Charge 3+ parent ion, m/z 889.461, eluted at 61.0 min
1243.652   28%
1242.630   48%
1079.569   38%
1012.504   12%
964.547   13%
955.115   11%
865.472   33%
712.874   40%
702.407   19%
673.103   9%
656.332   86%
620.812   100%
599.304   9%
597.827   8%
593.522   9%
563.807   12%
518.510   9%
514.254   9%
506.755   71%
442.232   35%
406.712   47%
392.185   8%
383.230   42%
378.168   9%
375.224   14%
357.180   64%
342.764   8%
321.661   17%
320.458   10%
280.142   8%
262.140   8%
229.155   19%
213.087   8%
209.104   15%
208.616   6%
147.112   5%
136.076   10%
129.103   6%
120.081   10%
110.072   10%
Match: HAAPHQAVAEIDALYDVYLDVIDK (confidence 0.99)
Mods: none | Theoretical neutral mass: 2665.3388 Da | Share of listed intensity explained: 78% | Bonds covered: 18 of 23 | Protein's organism: Homo sapiens | Observed mass: 2665.361 Da
Interpreted peaks: imm(H) = 110.07; y1-H2O = 129.10; imm(Y) = 136.08; y1 = 147.11; b2 = 209.10; y2 = 262.14; b3 = 280.14; b6++ = 321.66; b7++ = 357.18; y3 = 375.22; int. YDV = 378.17; int. LYD = 392.19; b8++ = 406.71; b9++ = 442.23; b10++ = 506.76; b5 = 514.25; b12++ = 620.81; b13++ = 656.33; y6 = 702.41; b14++ = 712.87; y7 = 865.47; y8 = 964.55; b10 = 1012.50; y9 = 1079.57; y10 = 1242.63

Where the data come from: The sample material stems from Homo sapiens. The fragments were produced by HCD.